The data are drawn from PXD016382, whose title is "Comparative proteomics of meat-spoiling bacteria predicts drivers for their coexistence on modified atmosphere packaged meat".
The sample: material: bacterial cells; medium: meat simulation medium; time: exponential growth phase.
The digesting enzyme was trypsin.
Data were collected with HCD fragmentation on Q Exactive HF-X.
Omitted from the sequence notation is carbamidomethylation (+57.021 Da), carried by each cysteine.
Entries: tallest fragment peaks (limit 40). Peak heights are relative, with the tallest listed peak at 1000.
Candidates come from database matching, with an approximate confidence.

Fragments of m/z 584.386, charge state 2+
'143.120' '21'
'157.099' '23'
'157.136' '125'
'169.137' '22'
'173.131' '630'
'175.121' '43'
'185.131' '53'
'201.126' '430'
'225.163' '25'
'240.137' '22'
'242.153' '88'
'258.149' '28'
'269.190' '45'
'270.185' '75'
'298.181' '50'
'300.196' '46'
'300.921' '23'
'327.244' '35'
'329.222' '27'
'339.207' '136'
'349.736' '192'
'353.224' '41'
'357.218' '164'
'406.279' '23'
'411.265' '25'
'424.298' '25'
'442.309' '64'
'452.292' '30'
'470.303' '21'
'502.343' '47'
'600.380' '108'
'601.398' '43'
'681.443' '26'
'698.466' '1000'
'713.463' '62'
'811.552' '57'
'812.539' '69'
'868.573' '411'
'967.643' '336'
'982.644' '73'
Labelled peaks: internal VG = 157.099 | a2 = 173.131 | y1 = 175.121 | b2 = 201.126 | internal IVG = 270.185 | internal PVT = 298.181 | b3 = 300.196 | a4 = 329.222 | b4-H2O = 339.207 | y6++ = 349.736 | b4 = 357.218 | y7++ = 406.279 | internal LPVT = 411.265 | a5 = 442.309 | b5-H2O = 452.292 | b5 = 470.303 | y4 = 502.343 | y6-NH3 = 681.443 | y6 = 698.466 | y7 = 811.552 | y8 = 868.573 | y9 = 967.643
Candidate: SIVGLPVTLLR
Confidence in the match: 0.99
Modified residues: none
Formula: C54H98N14O14
Calculated monoisotopic mass: 1166.7387 Da
Backbone bonds with an ion: 6 of 10
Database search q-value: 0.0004
Protein match: Uncharacterized protein (BTBSAS_10172, A0A1D2LE98)
Residues: 181-191